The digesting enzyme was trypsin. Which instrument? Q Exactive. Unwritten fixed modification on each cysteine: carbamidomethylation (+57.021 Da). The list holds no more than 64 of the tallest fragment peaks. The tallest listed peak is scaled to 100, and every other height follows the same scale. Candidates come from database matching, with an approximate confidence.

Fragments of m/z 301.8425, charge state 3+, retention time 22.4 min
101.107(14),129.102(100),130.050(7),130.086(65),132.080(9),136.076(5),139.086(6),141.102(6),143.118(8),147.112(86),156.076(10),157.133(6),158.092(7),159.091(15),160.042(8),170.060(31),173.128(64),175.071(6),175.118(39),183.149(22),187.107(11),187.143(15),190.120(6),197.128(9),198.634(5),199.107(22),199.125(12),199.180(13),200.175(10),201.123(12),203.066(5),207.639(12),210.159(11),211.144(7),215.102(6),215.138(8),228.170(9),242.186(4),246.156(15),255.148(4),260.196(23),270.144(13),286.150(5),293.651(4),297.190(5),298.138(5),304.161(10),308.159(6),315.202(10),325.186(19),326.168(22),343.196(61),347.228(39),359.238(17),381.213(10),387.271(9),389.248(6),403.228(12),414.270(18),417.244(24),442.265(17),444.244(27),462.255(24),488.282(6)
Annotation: 147.11 [y1+] | 260.20 [y2+] | 347.23 [y3+] | 462.26 [y4+] | 228.17 [b2+] | 343.20 [b3+] | 442.27 [b4+] | 129.10 [y1-H2O+] | 130.09 [y1-NH3+] | 242.19 [y2-H2O+] | 444.24 [y4-H2O+] | 210.16 [b2-H2O+] | 211.14 [b2-NH3+] | 325.19 [b3-H2O+] | 326.17 [b3-NH3+] | 270.14 [b5-H2O++] | 101.11 [a1+] | 200.18 [a2+] | 315.20 [a3+] | 414.27 [a4+] | 173.13 [int(SL-CO)] | 175.07 [int(DS-CO)] | 187.11 [int(VD-CO)] | 201.12 [int(SL)] | 203.07 [int(DS)] | 215.10 [int(VD)]
Best match: KVDVDSLK
Match probability: 0.99
Mods: none | Calculated mass: 902.5073 Da | Explained intensity: 62%